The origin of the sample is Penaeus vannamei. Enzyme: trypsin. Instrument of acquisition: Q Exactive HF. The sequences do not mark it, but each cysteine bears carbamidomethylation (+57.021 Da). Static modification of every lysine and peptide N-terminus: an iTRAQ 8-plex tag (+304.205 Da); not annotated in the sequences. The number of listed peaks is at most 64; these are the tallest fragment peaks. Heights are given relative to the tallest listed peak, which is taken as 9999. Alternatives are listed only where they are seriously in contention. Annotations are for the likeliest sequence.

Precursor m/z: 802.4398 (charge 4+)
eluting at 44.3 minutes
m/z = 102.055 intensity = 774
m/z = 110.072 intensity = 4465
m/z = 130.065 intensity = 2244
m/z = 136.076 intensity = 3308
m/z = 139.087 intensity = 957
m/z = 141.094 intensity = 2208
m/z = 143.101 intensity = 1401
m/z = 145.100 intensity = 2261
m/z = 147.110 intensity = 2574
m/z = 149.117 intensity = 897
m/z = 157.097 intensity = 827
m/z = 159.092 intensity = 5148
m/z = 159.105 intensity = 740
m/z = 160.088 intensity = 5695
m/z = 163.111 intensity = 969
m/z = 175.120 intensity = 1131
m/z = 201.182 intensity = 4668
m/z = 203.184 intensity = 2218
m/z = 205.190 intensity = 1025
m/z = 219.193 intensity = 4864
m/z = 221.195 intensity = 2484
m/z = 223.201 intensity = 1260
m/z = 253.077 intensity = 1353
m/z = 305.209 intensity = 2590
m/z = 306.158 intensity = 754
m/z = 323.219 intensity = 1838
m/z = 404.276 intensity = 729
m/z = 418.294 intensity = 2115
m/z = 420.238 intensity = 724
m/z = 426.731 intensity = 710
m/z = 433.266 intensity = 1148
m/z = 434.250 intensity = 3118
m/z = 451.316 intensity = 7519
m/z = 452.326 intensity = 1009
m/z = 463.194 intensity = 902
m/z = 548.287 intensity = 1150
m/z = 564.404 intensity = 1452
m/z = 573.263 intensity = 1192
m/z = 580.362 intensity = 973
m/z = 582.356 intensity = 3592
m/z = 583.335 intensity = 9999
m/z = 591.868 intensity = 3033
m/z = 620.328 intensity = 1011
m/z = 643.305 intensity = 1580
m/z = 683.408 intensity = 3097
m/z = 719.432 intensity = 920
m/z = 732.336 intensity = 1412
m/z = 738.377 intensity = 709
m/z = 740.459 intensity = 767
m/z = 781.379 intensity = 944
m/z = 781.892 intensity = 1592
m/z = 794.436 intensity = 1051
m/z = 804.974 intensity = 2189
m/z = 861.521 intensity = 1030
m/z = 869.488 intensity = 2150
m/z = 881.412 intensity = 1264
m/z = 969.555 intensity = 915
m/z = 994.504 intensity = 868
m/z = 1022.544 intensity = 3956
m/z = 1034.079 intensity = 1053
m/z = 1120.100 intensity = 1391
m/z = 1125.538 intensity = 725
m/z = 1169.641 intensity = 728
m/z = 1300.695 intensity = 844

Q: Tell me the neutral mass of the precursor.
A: Subtract 1.00728 from the m/z and multiply the result by 4: 3205.730 Da.

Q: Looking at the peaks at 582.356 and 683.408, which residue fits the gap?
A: The gap is 101.052, which matches threonine (T), residue mass 101.048.

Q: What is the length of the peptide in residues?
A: A total of 21 residues.

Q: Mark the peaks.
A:
451.32,y1 +K
582.36,y2 +M
683.41,y3 +T
869.49,y4 +W
418.29,b1 +L
591.87,b6(2+)
740.46,b9(2+) +PTV
804.97,b10(2+) +E
861.52,b11(2+) +L
969.56,b13(2+) +SE
1034.08,b14(2+) +E
1120.10,b16(2+) +N(+0.98)G
1169.64,b17(2+) +V
426.73,y4-NH3(2+)
102.06,imm(E)
159.09,imm(W)

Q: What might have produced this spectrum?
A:
  LGSTSKPTVELSEEN(+0.98)GVWTMK (prob. 0.95)